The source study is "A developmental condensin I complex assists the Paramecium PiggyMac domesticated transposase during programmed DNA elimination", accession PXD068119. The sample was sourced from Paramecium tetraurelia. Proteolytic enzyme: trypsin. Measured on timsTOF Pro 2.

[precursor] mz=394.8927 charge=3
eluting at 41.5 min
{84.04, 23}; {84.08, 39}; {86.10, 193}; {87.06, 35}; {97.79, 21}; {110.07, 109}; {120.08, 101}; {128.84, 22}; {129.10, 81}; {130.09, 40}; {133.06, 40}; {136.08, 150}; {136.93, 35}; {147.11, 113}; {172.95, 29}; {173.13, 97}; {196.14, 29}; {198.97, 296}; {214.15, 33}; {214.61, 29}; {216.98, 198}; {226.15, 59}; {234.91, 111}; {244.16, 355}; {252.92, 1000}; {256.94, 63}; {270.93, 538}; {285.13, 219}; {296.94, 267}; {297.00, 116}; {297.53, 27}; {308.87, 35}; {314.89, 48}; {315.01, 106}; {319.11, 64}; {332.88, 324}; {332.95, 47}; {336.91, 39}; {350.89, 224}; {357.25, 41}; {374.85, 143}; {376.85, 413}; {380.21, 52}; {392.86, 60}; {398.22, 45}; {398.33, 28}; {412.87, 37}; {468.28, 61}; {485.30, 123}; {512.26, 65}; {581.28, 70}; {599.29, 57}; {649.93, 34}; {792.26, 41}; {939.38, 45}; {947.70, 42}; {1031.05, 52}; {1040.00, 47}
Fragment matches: 147.11 = y1 +K; 244.16 = y2 +P; 357.25 = y3 +L; 485.30 = y4 +Q; 285.13 = b2 +HF; 398.22 = b3 +L; 512.26 = b4 +N; 599.29 = b5 +S; 129.10 = y1-H2O; 130.09 = y1-NH3; 226.15 = y2-H2O; 468.28 = y4-NH3; 380.21 = b3-H2O; 581.28 = b5-H2O; 84.04 = Q-NH3 immonium; 84.08 = K-NH3 immonium; 86.10 = L/I immonium; 87.06 = N immonium; 110.07 = H immonium; 120.08 = F immonium
Top hit: HFLNSVQLPK (confident, 99%)
Modified residues: none
Theoretical neutral mass: 1181.6557 Da
Error: +0.5 ppm
Cleavages seen: 8 of 9
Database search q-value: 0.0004
Protein's organism: Paramecium tetraurelia